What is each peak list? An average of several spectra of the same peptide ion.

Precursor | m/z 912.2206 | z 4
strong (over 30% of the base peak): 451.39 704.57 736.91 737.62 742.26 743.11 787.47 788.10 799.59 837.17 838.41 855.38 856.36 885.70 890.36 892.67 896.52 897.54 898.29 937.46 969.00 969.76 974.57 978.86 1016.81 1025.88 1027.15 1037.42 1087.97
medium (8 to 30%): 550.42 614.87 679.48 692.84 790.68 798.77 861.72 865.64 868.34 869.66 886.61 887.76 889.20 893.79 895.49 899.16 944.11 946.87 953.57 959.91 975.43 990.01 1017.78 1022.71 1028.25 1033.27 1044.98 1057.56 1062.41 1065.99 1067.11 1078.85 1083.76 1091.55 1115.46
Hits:
1. [+304.2054]-QMLLFSSDQELLTYVTDEHPEWEVK[+304.2054] [99%]
Formula: C151[13C]14H253N37[15N]2O51S; Calculated monoisotopic mass: 3644.8534 Da; Bonds covered: 11 of 24; Residues whose order the peaks leave open: Q1-F5, S6-L11, T13-V15, D17-E18, P20-E21
Identified fragments:
m/z 451.39: y1
m/z 550.42: y2
m/z 614.87: y7 2+
m/z 679.48: y3
m/z 855.38: b12 2+
m/z 865.64: y4
m/z 937.46: b5
m/z 969.00: y13 2+
m/z 1025.88: y14 2+
m/z 1037.42: b15 2+
m/z 1087.97: b16 2+
m/z 1091.55: y6

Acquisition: Material from Arabidopsis thaliana was analysed. Fragmentation: CID. Fragment m/z values are accurate only to about 0.5.